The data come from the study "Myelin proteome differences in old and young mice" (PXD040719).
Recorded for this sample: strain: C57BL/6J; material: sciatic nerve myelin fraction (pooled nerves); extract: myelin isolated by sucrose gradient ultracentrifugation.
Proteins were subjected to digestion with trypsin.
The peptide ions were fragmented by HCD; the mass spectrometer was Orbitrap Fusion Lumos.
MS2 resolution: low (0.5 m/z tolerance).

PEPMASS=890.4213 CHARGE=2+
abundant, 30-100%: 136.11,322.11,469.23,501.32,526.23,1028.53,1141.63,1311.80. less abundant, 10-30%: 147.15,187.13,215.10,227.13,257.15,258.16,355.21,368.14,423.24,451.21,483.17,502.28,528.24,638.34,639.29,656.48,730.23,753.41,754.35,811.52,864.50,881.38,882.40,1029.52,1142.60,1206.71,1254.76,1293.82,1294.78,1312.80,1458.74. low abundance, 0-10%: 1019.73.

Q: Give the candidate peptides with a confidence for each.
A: [+43.0058]-DYFGLLFQDHPEQK
Conf.: strong, 85%
Alternative assignments: other, very weak, 15%

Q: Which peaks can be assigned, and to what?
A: y1 +K at 147.15, y4 +PEQ at 501.32, y5 +H at 638.34, y6 +D at 753.41, y8 +FQ at 1028.53, y9 +L at 1141.63, y10 +L at 1254.76, y11 +G at 1311.80, y11++ at 656.48, y12 +F at 1458.74, y12++ at 730.23, y13++ +Y at 811.52, b2 +[+43.0058]-DY at 322.11, b3 +F at 469.23, b4 +G at 526.23, b5 +L at 639.29, b9 at 1142.60, y2-H2O at 257.15, y7-NH3 at 864.50, b3-H2O at 451.21, Y immonium at 136.11, y4 isotope at 502.28, y8 isotope at 1029.52, y11 isotope at 1312.80